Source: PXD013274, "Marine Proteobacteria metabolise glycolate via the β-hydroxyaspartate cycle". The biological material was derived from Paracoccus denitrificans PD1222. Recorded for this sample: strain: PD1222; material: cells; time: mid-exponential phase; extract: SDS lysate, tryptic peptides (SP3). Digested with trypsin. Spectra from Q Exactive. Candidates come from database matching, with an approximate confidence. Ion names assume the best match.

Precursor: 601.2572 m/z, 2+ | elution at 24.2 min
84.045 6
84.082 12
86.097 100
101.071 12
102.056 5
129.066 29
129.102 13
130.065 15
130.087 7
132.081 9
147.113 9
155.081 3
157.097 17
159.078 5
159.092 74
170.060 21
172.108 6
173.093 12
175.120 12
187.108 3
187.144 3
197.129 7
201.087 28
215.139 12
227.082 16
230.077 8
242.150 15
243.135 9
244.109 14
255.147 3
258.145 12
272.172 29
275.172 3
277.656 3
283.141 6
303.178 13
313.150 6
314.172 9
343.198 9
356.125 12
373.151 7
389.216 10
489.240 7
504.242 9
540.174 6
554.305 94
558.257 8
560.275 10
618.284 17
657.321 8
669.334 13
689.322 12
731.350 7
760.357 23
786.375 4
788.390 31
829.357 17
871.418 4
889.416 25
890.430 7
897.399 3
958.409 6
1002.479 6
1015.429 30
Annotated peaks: [(175.120, "y1 +R"), (272.172, "y2 +P"), (554.305, "y5 +PAN"), (277.656, "y5(2+)"), (669.334, "y6 +D"), (829.357, "y7 +C[Carbamidomethyl]"), (958.409, "y8 +E"), (1015.429, "y9 +G"), (244.109, "b2 +WG"), (373.151, "b3 +E"), (255.147, "y2-17"), (283.141, "PAN internal"), (84.045, "imm E-18"), (102.056, "imm E"), (159.092, "imm W")]
Ranked matches: {"WGEC[Carbamidomethyl]DPANPR": 0.99}
Error: +1.4 ppm
Explained intensity: 34%
Backbone bonds with an ion: 7 of 9
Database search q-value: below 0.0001
Organism: Paracoccus denitrificans
Measured neutral mass: 1200.500 Da